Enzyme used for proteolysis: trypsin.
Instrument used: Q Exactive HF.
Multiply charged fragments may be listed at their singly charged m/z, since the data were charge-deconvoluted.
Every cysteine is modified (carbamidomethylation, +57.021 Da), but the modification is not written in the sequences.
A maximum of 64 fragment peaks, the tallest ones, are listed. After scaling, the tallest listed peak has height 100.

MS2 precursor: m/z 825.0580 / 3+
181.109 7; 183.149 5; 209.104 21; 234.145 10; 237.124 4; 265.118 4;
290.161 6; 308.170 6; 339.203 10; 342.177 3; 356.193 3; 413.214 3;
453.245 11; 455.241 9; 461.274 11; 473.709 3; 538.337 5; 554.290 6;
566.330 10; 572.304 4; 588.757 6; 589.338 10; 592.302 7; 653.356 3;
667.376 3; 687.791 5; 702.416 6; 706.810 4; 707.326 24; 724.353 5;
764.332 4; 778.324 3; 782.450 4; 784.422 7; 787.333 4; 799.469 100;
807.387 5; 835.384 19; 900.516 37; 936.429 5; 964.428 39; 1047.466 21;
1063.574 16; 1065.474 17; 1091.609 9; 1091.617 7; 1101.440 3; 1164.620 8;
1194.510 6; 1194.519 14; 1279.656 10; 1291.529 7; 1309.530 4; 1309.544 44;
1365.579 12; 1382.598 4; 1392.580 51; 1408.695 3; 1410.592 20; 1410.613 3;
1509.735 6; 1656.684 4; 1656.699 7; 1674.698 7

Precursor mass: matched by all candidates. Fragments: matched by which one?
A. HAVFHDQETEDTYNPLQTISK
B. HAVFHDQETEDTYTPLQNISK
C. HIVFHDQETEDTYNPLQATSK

Option B. b and y ions matched: 19 for A, 23 for B and 1 for C.

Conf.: confident
Fragment ions: 799.47 (y7) | 1392.58 (b12-H2O) | 1309.54 (b11) | 964.43 (b8) | 900.52 (y8) | 707.33 (b6) | 1047.47 (b9-H2O) | 209.10 (b2) | 1410.59 (b12) | 835.38 (b7) | 1065.47 (b9) | 1063.57 (y9) | 1194.52 (b10) | 453.25 (int(PLQN)) | 461.27 (y4) | 566.33 (int(PLQNI)) | 1279.66 (y11) | 234.15 (y2) | 339.20 (int(PLQ)) | 455.24 (b4) | 1164.62 (y10) | 1674.70 (b14) | 592.30 (b5) | 1656.70 (b14-H2O) | 1291.53 (b11-H2O) | 181.11 (a2) | 308.17 (b3) | 588.76 (b10-H2O^2) | 290.16 (b3-H2O) | 702.42 (y6) | 1509.74 (y13) | 936.43 (a8) | 807.39 (a7) | 787.33 (b13^2) | 572.30 (y5-NH3) | 237.12 (int(TY-CO)) | 1382.60 (a12) | 265.12 (int(TY)) | 1408.70 (y12) | 778.32 (b13-H2O^2) | 356.19 (int(LQN)) | 473.71 (b8-H2O^2)